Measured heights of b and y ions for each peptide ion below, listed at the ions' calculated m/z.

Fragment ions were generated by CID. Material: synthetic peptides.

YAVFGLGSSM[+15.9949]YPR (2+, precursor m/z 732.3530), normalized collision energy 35
<peaks>
235.108   8% (b2)
272.172   10% (y2)
334.176   10% (b3)
435.235   14% (y3)
481.245   5% (b4)
492.234   2% (y9++)
538.266   6% (b5)
565.769   21% (y10++)
582.270   11% (y4)
615.303   26% (y11++)
651.350   42% (b6)
669.302   21% (y5)
708.372   13% (b7)
756.334   27% (y6)
795.404   10% (b8)
813.356   100% (y7)
882.436   3% (b9)
926.440   17% (y8)
983.461   47% (y9)
1029.471   10% (b10)
1130.530   33% (y10)
1192.534   16% (b11)
1229.598   4% (y11)
1289.587   1% (b12)
</peaks>

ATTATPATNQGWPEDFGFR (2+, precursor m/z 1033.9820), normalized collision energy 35
<peaks>
379.209   4% (y3)
446.225   3% (b5)
526.277   9% (y4)
641.304   4% (y5)
715.362   1% (b8)
770.347   2% (y6)
811.373   41% (y14++)
829.405   2% (b9)
861.897   17% (y15++)
867.400   100% (y7)
897.416   3% (y16++)
947.940   7% (y17++)
957.464   6% (b10)
998.463   2% (y18++)
1014.485   3% (b11)
1053.479   7% (y8)
1110.500   16% (y9)
1200.564   31% (b12)
1238.559   5% (y10)
1352.602   11% (y11)
1426.660   2% (b14)
1453.650   9% (y12)
1524.687   2% (y13)
1541.687   5% (b15)
1621.739   44% (y14)
1688.755   4% (b16)
1722.787   5% (y15)
1892.845   1% (b18)
</peaks>

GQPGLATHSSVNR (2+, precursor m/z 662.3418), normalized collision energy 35
<peaks>
453.246   2% (b5)
475.262   1% (y4)
524.283   1% (b6)
562.294   4% (y5)
569.802   100% (y11++)
625.330   1% (b7)
699.353   4% (y6)
762.389   2% (b8)
800.401   6% (y7)
871.438   8% (y8)
1041.544   1% (y10)
1138.596   9% (y11)
</peaks>

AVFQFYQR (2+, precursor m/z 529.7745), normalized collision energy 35
<peaks>
171.113   6% (b2)
175.119   6% (y1)
303.178   9% (y2)
318.181   8% (b3)
371.188   1% (y5++)
444.722   100% (y6++)
446.240   10% (b4)
466.241   22% (y3)
494.256   3% (y7++)
593.308   12% (b5)
613.309   29% (y4)
741.368   23% (y5)
756.372   7% (b6)
884.430   13% (b7)
888.436   37% (y6)
</peaks>